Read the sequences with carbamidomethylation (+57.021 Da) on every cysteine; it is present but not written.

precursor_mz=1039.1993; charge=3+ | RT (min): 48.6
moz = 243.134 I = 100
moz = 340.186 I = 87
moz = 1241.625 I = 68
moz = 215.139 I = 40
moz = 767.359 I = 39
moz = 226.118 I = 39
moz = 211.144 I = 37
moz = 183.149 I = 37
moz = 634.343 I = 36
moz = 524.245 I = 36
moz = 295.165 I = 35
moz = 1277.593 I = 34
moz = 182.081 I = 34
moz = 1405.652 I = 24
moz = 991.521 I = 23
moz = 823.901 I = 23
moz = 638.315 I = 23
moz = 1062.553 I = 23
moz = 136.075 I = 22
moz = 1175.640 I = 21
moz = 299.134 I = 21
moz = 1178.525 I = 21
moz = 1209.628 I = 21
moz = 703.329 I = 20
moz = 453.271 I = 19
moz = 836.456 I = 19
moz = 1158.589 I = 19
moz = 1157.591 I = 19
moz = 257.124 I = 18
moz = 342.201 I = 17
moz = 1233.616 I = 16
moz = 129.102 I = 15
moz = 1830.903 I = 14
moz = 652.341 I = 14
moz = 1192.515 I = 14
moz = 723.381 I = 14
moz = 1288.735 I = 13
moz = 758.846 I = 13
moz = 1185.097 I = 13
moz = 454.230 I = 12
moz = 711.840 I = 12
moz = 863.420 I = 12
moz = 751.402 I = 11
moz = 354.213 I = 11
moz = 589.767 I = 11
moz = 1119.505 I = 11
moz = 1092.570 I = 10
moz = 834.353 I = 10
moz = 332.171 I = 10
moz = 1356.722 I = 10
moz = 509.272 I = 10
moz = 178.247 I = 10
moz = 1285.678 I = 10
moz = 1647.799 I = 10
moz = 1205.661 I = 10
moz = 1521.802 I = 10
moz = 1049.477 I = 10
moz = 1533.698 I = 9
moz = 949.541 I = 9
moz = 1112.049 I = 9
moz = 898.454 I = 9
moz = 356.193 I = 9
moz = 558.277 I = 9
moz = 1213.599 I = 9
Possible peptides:
- IEVSEEM[Oxidation]KSEVQQLLAKPQPSNPLELY | 99%
PTMs: oxidation on M7
Molecular formula: C137H223N33O47S
Intensity explained: 76%
Bonds covered: 17 of 26
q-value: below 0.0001
Neutral mass: 3114.576 Da
Order taken from the database: I1-E2, S4-E5, E6-M7, K8-S9, P18-Q19, P20-N22, P23-E25
Peak identities:
* 136.075 = immonium Y
* 182.081 = y1
* 183.149 = int PL-CO
* 211.144 = int PL
* 215.139 = a2
* 226.118 = int PQ
* 243.134 = b2
* 257.124 = int QQ
* 295.165 = y2
* 299.134 = int PSN
* 340.186 = int PLE
* 342.201 = b3
* 354.213 = int KPQ
* 356.193 = int VQQ
* 453.271 = int PLEL
* 454.230 = int NPLE
* 509.272 = int PSNPL
* 524.245 = int PQPSN
* 558.277 = b5
* 589.767 = b10^2
* 634.343 = y5
* 638.315 = int PSNPLE
* 703.329 = b12^2
* 758.846 = b13-NH3^2
* 767.359 = b13^2
* 823.901 = b14^2
* 834.353 = b7
* 898.454 = b8-CH4SO
* 1049.477 = b9
* 1092.570 = b19^2
* 1157.591 = y10
* 1158.589 = y10 13C
* 1178.525 = b10
* 1213.599 = b11-CH4SO
* 1241.625 = b22^2
* 1277.593 = b11
* 1285.678 = y11
* 1356.722 = y12
* 1405.652 = b12
* 1533.698 = b13
* 1830.903 = b16

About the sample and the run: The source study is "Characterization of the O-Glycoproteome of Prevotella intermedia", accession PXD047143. Origin (species): Prevotella intermedia ATCC 25611 = DSM 20706. Recorded for this sample: strain: ATCC 25611. The proteins were cleaved with trypsin. Acquisition was done on Orbitrap Fusion Lumos.